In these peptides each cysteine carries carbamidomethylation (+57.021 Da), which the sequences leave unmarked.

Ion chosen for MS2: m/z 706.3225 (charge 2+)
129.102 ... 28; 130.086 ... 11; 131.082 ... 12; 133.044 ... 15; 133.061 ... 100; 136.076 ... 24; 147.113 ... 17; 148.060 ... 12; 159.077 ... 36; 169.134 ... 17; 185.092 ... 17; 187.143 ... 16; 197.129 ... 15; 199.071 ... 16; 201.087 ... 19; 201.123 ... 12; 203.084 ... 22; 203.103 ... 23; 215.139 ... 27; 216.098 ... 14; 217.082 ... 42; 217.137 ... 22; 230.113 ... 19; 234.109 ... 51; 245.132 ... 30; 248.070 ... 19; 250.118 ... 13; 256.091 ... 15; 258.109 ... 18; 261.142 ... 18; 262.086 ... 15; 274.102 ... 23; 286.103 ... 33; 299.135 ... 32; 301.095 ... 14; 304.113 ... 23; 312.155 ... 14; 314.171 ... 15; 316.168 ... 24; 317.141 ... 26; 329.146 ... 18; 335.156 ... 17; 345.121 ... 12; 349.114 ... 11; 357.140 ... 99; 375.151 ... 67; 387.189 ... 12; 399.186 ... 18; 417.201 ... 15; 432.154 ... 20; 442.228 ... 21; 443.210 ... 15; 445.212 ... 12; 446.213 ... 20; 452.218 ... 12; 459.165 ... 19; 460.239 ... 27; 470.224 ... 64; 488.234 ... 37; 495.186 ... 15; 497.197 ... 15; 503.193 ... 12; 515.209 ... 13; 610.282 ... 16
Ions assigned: y1+ +N = 133.06, y2+ +T = 234.11, y3+ +T = 335.16, y4+ +C = 495.19, b2+ +AS = 159.08, b3+ +D = 274.10, b4+ +T = 375.15, b5+ +I = 488.23, y2-H2O+ = 216.10, y2-NH3+ = 217.08, y3-H2O+ = 317.14, b3-H2O+ = 256.09, b4-H2O+ = 357.14, b5-H2O+ = 470.22, a2+ = 131.08, a5+ = 460.24, int(TT-H2O) = 185.09, int(TI-CO) = 187.14, int(TI-H2O) = 197.13, int(IS) = 201.12, int(TT) = 203.10, int(TI) = 215.14, int(SAA) = 230.11, int(SC) = 248.07, int(CT) = 262.09, int(SDT-H2O) = 286.10, int(SDT) = 304.11, int(SDTI) = 417.20, immonium C(cam) = 133.04
Rank 1: ASDTIISAASCTTN
Estimated confidence: confident, 99%
Runners-up: none
Modifications: only the fixed ones | Monoisotopic mass: 1410.6297 Da | Precursor mass error: +0.5 ppm | Intensity explained: 59% | Bond coverage: 8 of 13 | Specificity: one end was not made by the enzyme | Residues whose order the peaks leave open: A1-S2, I6-S10

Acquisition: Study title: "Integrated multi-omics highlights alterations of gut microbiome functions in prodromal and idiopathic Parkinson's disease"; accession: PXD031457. Digestion of the proteins employed trypsin. Note that the instrument was Q Exactive HF.